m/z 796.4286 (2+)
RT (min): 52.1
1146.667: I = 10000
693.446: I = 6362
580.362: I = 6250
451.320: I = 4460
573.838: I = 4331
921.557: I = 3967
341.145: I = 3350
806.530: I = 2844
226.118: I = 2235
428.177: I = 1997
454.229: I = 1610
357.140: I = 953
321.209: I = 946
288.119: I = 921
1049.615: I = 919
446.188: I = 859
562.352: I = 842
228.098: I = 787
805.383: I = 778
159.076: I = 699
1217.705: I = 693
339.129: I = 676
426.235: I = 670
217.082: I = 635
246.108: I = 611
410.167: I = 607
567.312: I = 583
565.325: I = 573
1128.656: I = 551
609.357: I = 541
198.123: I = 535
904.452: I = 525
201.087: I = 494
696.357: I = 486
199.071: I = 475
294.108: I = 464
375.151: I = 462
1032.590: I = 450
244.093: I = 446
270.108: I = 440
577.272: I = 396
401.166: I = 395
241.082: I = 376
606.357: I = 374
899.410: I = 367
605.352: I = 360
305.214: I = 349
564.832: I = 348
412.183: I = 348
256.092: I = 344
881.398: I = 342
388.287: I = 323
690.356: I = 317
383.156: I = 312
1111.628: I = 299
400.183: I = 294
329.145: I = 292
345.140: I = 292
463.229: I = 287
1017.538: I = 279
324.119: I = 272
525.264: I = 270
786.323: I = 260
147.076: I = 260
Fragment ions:
y7 1146.67
y3 693.45
y2 580.36
y1 451.32
y7++ 573.84
y5 921.56
int. PQD 341.15
y4 806.53
int. PQ 226.12
b5-H2O 428.18
int. PQDL 454.23
b4-H2O 357.14
int. SEA 288.12
y6 1049.62
b5 446.19
y2-H2O 562.35
b3-H2O 228.10
b2 159.08
y8 1217.71
int. SE 217.08
b3 246.11
int. PQDLL 567.31
y7-NH3++ 565.33
y7-H2O 1128.66
y8++ 609.36
int. PQ-CO 198.12
int. EA 201.09
int. PQDLLE 696.36
int. SE-H2O 199.07
b4 375.15
y6-NH3 1032.59
int. QD 244.09
int. SEA-H2O 270.11
b9 899.41
whole tag 305.21
y7-H2O++ 564.83
int. APQD 412.18
b9-H2O 881.40
int. GSEA 345.14
b8 786.32
Match: TGSEAPQDLLEK[+304.2071]
Conf.: high, 99%
Mods: a TMTpro tag on K12; Chemical formula: C62[13C]7H115N15[15N]2O25; Calculated monoisotopic mass: 1590.8426 Da; Mass error: +0.1 ppm; Matched intensity: 86%; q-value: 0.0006; Taxon: Mus musculus

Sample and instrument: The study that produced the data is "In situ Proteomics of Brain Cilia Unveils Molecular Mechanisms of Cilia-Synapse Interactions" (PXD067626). The sample is from Mus musculus. The sample: extract: streptavidin-enriched biotinylated proteins; fraction: fraction 1. Digestion of the proteins employed trypsin. Fragmentation method: HCD.